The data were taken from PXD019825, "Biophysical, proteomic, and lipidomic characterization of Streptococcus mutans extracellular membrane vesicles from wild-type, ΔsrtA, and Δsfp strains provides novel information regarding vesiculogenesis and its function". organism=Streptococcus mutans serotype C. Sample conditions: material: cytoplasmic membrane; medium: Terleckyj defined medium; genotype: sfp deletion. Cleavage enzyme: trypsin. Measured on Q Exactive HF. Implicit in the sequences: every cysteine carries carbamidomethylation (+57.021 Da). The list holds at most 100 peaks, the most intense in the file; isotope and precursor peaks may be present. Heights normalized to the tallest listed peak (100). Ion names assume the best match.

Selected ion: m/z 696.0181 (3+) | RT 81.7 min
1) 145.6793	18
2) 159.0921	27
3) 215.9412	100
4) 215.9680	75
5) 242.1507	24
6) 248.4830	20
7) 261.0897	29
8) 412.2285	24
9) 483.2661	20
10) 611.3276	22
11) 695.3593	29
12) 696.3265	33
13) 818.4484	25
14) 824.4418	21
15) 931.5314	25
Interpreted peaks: 412.23 y3 +HQK, 483.27 y4 +A, 611.33 y5 +Q, 824.44 y7 +NV, 261.09 b2 +EM
Sequence: EMLQLQDYLQNVQAHQK
Confidence: 0.90
Monoisotopic mass: 2085.0313 Da
Precursor mass error: +0.5 ppm
Matched intensity: 24%
Bond coverage: 5 of 16
Protein match: Putative transcriptional regulator MtlR (mtlR, Q02425)
Protein's organism: Streptococcus mutans
Observed mass: 2085.032 Da
Order taken from the database: E1-M2, L3-Q10, N11-V12, H15-K17